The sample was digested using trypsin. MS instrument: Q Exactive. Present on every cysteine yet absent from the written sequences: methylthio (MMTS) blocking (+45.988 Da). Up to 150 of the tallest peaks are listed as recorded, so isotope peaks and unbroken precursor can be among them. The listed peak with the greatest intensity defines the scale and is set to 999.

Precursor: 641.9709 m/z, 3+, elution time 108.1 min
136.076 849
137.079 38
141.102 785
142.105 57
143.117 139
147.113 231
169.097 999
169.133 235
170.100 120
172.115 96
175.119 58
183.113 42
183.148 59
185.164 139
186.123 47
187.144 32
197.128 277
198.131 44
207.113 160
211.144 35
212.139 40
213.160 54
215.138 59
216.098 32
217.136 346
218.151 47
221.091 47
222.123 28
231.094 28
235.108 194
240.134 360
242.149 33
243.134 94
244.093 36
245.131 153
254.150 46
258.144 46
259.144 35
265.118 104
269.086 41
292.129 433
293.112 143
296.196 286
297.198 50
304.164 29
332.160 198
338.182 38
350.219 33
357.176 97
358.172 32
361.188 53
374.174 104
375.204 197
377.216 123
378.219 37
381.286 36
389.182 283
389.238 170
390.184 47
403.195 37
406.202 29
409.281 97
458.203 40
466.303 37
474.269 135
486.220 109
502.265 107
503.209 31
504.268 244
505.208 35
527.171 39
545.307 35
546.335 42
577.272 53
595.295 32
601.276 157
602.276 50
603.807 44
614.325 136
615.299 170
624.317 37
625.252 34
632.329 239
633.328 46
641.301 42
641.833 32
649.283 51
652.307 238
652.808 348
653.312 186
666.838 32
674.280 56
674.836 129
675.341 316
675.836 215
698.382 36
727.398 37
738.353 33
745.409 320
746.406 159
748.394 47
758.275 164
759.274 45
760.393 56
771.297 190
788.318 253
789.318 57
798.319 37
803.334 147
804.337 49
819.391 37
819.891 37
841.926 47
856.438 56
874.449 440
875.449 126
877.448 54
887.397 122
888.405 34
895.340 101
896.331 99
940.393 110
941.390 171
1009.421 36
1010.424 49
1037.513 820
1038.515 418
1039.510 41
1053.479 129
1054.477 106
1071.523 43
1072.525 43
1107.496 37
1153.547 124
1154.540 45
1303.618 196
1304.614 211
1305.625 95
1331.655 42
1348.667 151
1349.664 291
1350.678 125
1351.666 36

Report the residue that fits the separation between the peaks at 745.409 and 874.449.
The distance between the peaks is 129.040, which fits the residue mass of glutamate (E), 129.043.

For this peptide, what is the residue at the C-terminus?
Residue: lysine (K).

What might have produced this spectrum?
1) MLEEGNNVYEIQDLEK [99%]

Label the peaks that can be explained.
136.076: imm(Y)
137.079: imm(Y) M+1
147.113: y(1)
217.136: a(2)
245.131: b(2)
258.144: y(2)-H2O
357.176: internal-IQD
374.174: b(3)
389.238: y(3)
486.220: internal-EIQD
503.209: b(4)
504.268: y(4)
615.299: y(5)-NH3
632.329: y(5)
633.328: y(5) M+1
674.280: b(6)
727.398: y(6)-H2O
745.409: y(6)
746.406: y(6) M+1
771.297: b(7)-NH3
788.318: b(7)
789.318: b(7) M+1
856.438: y(7)-H2O
874.449: y(7)
875.449: y(7) M+1
887.397: b(8)
888.405: b(8) M+1
1037.513: y(8)
1038.515: y(8) M+1
1039.510: y(8) M+2